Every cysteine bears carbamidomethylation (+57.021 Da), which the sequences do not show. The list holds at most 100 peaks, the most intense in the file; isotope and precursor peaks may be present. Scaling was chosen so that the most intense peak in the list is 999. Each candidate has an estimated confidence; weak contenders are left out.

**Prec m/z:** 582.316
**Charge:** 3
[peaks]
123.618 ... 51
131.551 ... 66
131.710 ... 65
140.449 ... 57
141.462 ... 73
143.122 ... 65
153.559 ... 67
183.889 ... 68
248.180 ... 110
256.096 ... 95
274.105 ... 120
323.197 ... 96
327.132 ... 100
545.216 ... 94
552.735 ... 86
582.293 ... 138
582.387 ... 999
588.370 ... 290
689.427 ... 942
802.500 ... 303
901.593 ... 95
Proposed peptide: GDTAEAALDVITSLLQK, probability 90%
PTMs: none
Formula: C75H129N19O28
Calculated monoisotopic mass: 1743.9254 Da
Matched intensity: 49%
Source protein: Secernin-3 (LOC113495543, A0A7E5VP53)
Residues: 125-141
Taxon: Trichoplusia ni
Explained peaks:
- y6, 689.427
- y7, 802.500
- y5, 588.370
- b3, 274.105
- b4-H2O, 327.132
- b3-H2O, 256.096
- b6, 545.216

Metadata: Species listed for the study: Spodoptera frugiperda and Trichoplusia ni. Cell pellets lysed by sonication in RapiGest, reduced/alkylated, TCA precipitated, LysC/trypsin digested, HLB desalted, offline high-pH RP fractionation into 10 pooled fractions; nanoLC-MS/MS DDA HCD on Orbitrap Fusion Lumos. Conditions of this sample: strain: High Five; material: cells; extract: tryptic peptides, high pH reversed-phase prefractionated; method: MaxQuant Andromeda peak list, HCD FTMS. Digestion of the proteins employed trypsin. Note that fragments of known charge are reported as if singly charged.